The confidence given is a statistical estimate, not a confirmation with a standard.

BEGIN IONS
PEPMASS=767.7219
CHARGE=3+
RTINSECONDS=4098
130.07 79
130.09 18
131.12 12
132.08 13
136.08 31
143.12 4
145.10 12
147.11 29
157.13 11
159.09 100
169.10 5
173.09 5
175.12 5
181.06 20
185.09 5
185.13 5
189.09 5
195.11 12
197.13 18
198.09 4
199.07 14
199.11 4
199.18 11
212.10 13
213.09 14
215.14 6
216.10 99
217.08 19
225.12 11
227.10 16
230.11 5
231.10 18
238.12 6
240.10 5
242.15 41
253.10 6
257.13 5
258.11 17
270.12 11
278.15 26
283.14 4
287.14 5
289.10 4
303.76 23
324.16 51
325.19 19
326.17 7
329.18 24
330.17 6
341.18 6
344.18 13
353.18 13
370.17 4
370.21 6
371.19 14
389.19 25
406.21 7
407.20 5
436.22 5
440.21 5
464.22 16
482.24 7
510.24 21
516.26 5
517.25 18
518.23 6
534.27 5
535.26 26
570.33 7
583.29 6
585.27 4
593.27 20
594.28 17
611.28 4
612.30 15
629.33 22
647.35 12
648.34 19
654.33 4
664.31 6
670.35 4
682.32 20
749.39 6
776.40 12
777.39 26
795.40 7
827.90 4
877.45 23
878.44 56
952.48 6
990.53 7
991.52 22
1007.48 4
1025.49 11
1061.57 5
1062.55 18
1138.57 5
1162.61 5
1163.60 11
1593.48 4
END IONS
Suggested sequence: SQLQTAPPEWTALTEIQQ(deam)MK
ID confidence: likely
Other contenders: SQLQTAPPEWTALTEIQ(deam)QMK - unlikely
The doubt is over which residue is modified.
Precursor neutral mass: 2300.144 Da
Annotated peaks (first sequence): {"y1-NH3": 130.09, "y1": 147.11, "immonium W": 159.09, "b2-H2O": 198.09, "b2-NH3": 199.07, "b2": 216.10, "y2": 278.15, "internal PPE": 324.16, "internal LTE-H2O": 326.17, "b3": 329.18, "internal LTE": 344.18, "internal EIQ-H2O": 353.18, "internal QLQ": 370.21, "internal EIQ": 371.19, "y3-H2O": 389.19, "y3": 407.20, "b4-NH3": 440.21, "internal PPEW": 510.24, "y4-H2O": 517.25, "y4-NH3": 518.23, "y4": 535.26, "internal PEWTA": 585.27, "internal PPEWT": 611.28, "b6-NH3": 612.30, "b6": 629.33, "y5": 648.34, "internal PPEWTA": 682.32, "y6": 777.39, "y7": 878.44, "b9": 952.48, "y8": 991.52, "y9": 1062.55, "y10": 1163.60}

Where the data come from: Derived from Equus caballus. The sample: material: dental pulp of cheek tooth; extract: guanidine hydrochloride extract. Proteins were subjected to digestion with trypsin. Which instrument? Q Exactive HF.